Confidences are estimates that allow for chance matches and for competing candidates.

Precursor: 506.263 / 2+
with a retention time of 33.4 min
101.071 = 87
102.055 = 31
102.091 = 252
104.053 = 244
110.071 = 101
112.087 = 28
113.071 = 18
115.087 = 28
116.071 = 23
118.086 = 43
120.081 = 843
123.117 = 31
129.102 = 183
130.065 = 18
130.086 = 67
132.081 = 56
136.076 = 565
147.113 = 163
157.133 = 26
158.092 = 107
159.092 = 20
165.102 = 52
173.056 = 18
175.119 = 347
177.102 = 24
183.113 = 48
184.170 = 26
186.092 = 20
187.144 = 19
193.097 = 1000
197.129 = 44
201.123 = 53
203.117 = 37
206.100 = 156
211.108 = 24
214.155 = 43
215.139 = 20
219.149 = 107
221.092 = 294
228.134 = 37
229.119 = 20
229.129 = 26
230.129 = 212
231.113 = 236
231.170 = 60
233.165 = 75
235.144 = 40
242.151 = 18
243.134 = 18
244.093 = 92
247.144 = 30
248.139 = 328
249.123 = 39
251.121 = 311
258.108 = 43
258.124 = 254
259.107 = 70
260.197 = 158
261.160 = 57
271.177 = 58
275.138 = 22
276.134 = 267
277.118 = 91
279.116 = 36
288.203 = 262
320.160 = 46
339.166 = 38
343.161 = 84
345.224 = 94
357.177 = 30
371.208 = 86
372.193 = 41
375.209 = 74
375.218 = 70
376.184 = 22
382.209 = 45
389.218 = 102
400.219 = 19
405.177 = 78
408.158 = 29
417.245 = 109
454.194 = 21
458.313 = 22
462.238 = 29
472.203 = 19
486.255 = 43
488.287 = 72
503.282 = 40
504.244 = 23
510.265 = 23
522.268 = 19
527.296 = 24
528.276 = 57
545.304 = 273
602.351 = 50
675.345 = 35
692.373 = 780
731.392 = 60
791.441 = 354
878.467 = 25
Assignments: {"y1": 175.12, "y2": 288.20, "y3": 417.25, "y4": 545.30, "y5": 692.37, "y6": 791.44, "b2": 221.09, "b3": 320.16, "y1-NH3": 158.09, "y2-NH3": 271.18, "y3-NH3": 400.22, "y4-H2O": 527.30, "y4-NH3": 528.28, "y5-NH3": 675.35, "a2": 193.10, "internal EL-CO": 215.14, "internal VF-CO": 219.15, "internal EL": 243.13, "internal VF": 247.14, "internal FQ-CO": 248.14, "internal QE": 258.11, "internal FQ": 276.13, "internal FQE": 405.18, "internal VFQE": 504.24, "immonium Q": 101.07, "immonium E": 102.06, "immonium R-NH3": 112.09, "immonium F": 120.08, "immonium Y": 136.08}
Best match: GYVFQELR
How sure: 99%
Not ruled out: none
Formula: C47H70N12O13
Bonds covered: 6 of 7
Species: Homo sapiens
Neutral mass: 1010.511 Da
Stretches of unproven order: G1-Y2

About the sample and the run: Origin (species): Homo sapiens. Recorded for this sample: clinical group: histologically normal; time: adult; material: monocytes; extract: basic reversed-phase peptide fractionation; method: basic reversed-phase fractionation, LTQ Orbitrap Velos; fraction: 07. Digest: trypsin. Fragmentation was carried out by HCD.